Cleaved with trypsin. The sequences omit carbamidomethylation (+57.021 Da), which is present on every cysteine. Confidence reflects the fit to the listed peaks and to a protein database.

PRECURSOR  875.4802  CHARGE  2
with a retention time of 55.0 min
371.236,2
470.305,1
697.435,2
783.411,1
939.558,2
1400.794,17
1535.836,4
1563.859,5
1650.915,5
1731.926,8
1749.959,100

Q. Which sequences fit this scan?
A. VSYPINHIENIVRPV
Estimated confidence: confident, 99%

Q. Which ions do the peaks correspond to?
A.
| m/z | ion |
|---|---|
| 371.236 | y3 |
| 470.305 | y4 |
| 697.435 | y6 |
| 939.558 | y8 |
| 1400.794 | y12 |
| 1535.836 | b13 |
| 1563.859 | y13 |
| 1650.915 | y14 |
| 1749.959 | p |

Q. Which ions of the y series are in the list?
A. y3, y4, y6, y8, y12, y13 and y14.